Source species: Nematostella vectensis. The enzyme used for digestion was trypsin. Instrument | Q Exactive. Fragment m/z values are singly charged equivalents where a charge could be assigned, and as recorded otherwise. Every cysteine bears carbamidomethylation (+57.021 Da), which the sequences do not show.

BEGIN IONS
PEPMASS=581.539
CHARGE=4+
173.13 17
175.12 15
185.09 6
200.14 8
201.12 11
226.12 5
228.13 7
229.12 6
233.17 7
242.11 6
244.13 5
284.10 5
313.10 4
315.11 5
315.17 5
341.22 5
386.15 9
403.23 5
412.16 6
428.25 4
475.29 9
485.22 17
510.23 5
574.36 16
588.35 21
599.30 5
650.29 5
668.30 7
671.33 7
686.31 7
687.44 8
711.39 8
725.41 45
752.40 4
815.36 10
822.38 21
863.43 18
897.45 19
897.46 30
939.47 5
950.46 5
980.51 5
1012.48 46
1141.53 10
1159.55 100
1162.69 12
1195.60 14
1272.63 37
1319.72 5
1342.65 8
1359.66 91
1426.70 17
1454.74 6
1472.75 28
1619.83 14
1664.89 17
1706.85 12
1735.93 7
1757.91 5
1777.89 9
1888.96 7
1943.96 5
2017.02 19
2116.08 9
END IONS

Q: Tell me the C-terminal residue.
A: Arginine (R)

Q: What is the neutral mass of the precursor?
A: From (m/z − 1.00728) × 4 we get 2322.127 Da.

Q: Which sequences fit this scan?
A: GTTGTQASFLSLFDGDHGKVER
P(correct): 99%

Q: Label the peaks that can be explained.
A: internal LS-CO (173.13), y1 (175.12), internal LS (201.12), internal VE (229.12), b3-H2O (242.11), y3 (403.23), y5 (588.35), y12-H2O^2 (671.33), b8-H2O (686.31), y6 (725.41), y8 (897.46), y9 (1012.48), y10 (1159.55), y11 (1272.63), y12-NH3 (1342.65), y12 (1359.66), y13-H2O (1454.74), y13 (1472.75), y14 (1619.83), y15 (1706.85), y16 (1777.89)

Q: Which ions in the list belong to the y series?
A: y1, y3, y5, y6, y8, y9, y10, y11, y12, y13, y14, y15 and y16.

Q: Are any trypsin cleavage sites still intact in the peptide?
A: 1 skipped, after K19.